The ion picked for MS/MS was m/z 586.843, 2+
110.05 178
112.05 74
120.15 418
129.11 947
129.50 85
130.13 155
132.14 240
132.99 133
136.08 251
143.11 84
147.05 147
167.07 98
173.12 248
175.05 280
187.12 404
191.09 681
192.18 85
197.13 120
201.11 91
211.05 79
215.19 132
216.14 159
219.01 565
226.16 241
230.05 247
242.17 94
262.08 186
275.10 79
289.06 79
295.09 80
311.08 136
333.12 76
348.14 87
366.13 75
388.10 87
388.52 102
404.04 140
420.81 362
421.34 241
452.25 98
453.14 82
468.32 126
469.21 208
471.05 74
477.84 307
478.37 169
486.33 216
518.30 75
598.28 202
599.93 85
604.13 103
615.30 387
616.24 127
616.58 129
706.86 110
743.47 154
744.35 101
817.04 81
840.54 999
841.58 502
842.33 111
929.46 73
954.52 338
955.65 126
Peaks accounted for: y1 +R = 175.05; y4 +VLV = 486.33; y5 +E = 615.30; y6 +K = 743.47; y7 +P = 840.54; y7²⁺ = 420.81; y8 +N = 954.52; y8²⁺ = 477.84; b2 +AF = 219.01; b3 +N = 333.12; y4-H2O = 468.32; y5-NH3 = 598.28; b2-H2O = 201.11; a2 = 191.09; Imm-F = 120.15; y5 M+1 = 616.24; y7 M+1 = 841.58; y8 M+1 = 955.65
Likeliest peptide: AFNPKEVLVR (confident, 99%)
Formula: C54H89N15O14
Theoretical neutral mass: 1171.6713 Da
Intensity explained: 46%
Measured neutral mass: 1171.671 Da
Stretches of unproven order: A1-F2, V7-V9

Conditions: This one is from Mus musculus. Cleavage enzyme: trypsin. MS2 resolution: low (0.5 m/z tolerance).